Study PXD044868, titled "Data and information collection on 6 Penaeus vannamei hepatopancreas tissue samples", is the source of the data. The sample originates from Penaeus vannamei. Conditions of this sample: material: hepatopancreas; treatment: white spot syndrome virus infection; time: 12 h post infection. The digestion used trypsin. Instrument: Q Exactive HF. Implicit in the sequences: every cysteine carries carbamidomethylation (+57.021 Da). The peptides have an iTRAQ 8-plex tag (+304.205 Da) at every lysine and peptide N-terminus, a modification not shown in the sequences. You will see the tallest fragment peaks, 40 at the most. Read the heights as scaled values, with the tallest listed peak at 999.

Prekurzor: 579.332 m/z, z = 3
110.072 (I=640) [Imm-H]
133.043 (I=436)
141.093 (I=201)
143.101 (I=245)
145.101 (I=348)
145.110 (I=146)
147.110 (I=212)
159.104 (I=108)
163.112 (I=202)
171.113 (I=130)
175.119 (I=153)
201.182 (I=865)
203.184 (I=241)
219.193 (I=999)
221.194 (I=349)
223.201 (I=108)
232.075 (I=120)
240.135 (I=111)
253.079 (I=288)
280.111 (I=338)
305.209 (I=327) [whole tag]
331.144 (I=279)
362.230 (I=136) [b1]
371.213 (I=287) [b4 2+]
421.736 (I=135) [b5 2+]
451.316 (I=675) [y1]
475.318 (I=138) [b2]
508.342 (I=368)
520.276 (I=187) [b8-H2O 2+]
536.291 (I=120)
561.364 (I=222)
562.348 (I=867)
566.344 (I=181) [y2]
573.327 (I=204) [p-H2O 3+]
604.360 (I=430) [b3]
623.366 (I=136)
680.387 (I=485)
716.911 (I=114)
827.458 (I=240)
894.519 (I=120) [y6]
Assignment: GLEHTGGTLDK (very high)
Mods: only the fixed ones; Monoisotopic mass: 1734.9726 Da; Bond coverage: 7 of 10; Protein: Spermatogonial stem-cell renewal factor (C7M84_019389, A0A3R7P724); Protein positions: 511-521